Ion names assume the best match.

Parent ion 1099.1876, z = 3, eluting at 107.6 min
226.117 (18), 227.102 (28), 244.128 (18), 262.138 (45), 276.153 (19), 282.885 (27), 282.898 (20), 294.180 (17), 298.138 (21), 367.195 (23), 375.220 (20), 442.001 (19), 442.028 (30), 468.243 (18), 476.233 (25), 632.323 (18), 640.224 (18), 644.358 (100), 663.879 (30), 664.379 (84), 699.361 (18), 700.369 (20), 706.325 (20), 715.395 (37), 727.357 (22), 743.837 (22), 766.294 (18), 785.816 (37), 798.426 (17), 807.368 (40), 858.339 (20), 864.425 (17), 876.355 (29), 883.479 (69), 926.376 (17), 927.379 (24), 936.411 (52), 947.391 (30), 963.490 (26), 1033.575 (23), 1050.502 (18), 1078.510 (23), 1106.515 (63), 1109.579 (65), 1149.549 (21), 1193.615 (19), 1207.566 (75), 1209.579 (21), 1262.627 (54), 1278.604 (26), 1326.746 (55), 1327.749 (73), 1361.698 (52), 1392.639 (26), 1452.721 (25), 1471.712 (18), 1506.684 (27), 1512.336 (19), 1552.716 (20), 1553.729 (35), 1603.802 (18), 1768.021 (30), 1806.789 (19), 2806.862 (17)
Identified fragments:
y2	276.153
y4	476.233
y6	706.325
y7	807.368
y8	936.411
y10	1106.515
y11	1207.566
y12	1278.604
y13	1392.639
y14	1506.684
y17	1806.789
b8	727.357
b10	963.490
b11	1078.510
b12	1149.549
b13	1262.627
b14	1361.698
b16	1603.802
a8	699.361
Match: VGEAGAEIVHDALVQNGENNATGLETTEAEEK (99%)
Molecular formula: C136H219N39O56
Intensity explained: 32%
Cleavages seen: 18 of 31
Organism: Sparus aurata
Precursor neutral mass: 3294.541 Da

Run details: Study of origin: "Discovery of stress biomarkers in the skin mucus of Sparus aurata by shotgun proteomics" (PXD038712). The sample material stems from Sparus aurata. Recorded for this sample: material: skin mucus; treatment: hypoxia. The proteins had been digested by trypsin. MS instrument: Q Exactive.